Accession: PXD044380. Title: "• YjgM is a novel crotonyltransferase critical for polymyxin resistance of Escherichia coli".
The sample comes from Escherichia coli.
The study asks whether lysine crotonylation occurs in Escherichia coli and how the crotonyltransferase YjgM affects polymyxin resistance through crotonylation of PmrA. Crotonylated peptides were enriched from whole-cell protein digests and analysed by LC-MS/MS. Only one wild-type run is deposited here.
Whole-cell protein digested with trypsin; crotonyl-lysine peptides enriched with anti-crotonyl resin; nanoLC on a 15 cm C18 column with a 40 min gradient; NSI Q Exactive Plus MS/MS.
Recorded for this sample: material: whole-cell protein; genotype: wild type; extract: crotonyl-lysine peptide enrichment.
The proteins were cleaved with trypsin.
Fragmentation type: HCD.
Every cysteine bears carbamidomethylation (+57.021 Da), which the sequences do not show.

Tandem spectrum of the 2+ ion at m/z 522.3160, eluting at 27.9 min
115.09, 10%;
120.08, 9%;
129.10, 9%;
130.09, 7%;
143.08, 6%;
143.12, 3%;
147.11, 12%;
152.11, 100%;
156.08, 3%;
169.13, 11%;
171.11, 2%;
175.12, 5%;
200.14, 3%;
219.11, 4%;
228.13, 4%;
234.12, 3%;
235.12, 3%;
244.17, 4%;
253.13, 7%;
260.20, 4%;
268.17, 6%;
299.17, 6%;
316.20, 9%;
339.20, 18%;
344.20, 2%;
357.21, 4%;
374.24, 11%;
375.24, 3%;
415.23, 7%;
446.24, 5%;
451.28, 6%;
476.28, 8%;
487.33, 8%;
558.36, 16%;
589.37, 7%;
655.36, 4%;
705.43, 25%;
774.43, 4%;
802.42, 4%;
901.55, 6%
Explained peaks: 147.11 is y(1) +K; 260.20 is y(2) +L; 374.24 is y(3) +N; 487.33 is y(4) +I; 244.17 is y(4)(2+); 558.36 is y(5) +A; 705.43 is y(6) +F; 901.55 is y(7) +K[+68.0262]; 451.28 is y(7)(2+); 143.08 is b(2) +AA; 339.20 is b(3) +K[+68.0262]; 129.10 is y(1)-H2O; 130.09 is y(1)-NH3; 357.21 is y(3)-NH3; 115.09 is a(2); 299.17 is int AIN; 415.23 is int AK[+68.0262]F; 446.24 is int FAIN; 120.08 is immonium F
Shortlist:
  AAK[+68.0262]FAINLK (secure)
Calculated mass: 1042.6175 Da
Error: -0.1 ppm
Explained intensity: 47%
Backbone bonds with an ion: 7 of 8
Protein: Trigger factor (tig, P0A851)
Protein positions: 230-238
Organism: Escherichia coli
Neutral mass: 1042.617 Da
Stretches of unproven order: none